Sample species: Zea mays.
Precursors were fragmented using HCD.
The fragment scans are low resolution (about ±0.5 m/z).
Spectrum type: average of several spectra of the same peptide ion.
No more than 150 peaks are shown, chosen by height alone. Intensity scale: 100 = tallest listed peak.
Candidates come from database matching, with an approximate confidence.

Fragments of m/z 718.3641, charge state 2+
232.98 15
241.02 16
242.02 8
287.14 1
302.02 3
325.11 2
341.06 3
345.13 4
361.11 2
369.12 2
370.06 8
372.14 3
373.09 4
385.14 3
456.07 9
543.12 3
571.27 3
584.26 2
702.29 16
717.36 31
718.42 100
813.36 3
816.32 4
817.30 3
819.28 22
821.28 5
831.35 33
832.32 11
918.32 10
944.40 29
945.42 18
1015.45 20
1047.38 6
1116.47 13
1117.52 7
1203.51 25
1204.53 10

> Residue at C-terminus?
Lysine, written K.

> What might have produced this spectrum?
TMSTALESTRPGGK
Match confidence: 0.99

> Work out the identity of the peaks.
831.35 → y8
944.40 → y9
1203.51 → y12
1015.45 → y10
945.42 → y9 isotope
702.29 → y7
232.98 → b2
1116.47 → y11
832.32 → y8 isotope
1204.53 → y12 isotope
1117.52 → y11 isotope
821.28 → b8
302.02 → b3-H2O
341.06 → y4-NH3
813.36 → y8-H2O

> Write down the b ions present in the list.
b2 and b8.

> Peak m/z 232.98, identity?
m/z 232.98 = b2; the first 2 residues (TM), charge 1+.

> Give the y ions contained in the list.
y7, y8, y9, y10, y11 and y12.